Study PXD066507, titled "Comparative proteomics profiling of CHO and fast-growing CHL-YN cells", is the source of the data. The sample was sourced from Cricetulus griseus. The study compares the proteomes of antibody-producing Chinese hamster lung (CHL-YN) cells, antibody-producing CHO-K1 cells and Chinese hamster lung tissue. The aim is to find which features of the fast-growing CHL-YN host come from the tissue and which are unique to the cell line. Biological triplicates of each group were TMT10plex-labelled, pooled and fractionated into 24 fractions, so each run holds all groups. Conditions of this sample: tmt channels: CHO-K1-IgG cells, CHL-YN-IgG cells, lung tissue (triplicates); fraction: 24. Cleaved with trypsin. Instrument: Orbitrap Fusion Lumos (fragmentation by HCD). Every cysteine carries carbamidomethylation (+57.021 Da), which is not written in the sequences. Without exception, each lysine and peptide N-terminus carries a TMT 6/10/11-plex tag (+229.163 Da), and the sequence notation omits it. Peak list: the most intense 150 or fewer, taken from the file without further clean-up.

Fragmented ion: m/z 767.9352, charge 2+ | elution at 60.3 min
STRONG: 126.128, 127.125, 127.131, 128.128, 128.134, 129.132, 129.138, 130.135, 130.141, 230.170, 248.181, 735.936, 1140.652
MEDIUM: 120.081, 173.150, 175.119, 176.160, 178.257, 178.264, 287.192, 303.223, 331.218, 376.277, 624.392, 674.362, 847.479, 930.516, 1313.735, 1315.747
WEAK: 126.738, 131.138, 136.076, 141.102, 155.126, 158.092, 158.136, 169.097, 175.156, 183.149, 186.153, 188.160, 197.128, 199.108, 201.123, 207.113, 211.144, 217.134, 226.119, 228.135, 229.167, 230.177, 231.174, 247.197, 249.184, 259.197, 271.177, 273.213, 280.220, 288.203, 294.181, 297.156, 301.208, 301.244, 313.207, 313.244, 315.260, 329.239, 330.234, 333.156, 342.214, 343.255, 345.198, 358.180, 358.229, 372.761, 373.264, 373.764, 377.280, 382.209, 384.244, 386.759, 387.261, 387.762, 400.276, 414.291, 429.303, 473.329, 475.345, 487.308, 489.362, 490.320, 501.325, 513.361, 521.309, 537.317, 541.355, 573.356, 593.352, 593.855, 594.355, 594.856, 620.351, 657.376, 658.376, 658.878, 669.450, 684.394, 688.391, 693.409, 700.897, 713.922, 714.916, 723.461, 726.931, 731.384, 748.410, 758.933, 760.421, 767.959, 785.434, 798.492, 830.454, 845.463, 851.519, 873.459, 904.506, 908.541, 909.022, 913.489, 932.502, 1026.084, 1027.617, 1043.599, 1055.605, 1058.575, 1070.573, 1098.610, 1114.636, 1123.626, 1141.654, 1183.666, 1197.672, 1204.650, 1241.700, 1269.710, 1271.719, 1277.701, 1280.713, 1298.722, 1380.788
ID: TPLM(ox)VQGFQLR (99%)
Modifications: oxidation on M4; Matched intensity: 64%; Neutral mass: 1533.856 Da; Order not shown by the fragments: P2-L3, G7-Q9
Explained peaks:
y1 175.119
y2 288.203
y5 620.351
y6 748.410
y7 847.479
y10 1204.650
b1 331.218
b3 541.355
b4 688.391
y1-NH3 158.092
y2-NH3 271.177
y6-NH3 731.384
y7-NH3 830.454
y8-CH4SO 930.516
y9-CH4SO 1043.599
y10-CH4SO 1140.652
b4-CH4SO 624.392
b5-CH4SO 723.461
b6-CH4SO 851.519
b7-CH4SO 908.541
b8-CH4SO 1055.605
b9-CH4SO 1183.666
a1 303.223
a2 400.276
a3 513.361
prec-CH4SO++ 735.936
prec-H2O++ 758.933
Imm-F 120.081
intact tag 230.170
reporter 126.128
reporter 127.125
reporter 127.131
reporter 128.128
reporter 128.134
reporter 129.132
reporter 129.138
reporter 130.135
reporter 130.141
reporter 131.138
intact tag iso1 231.174
y10-CH4SO iso1 1141.654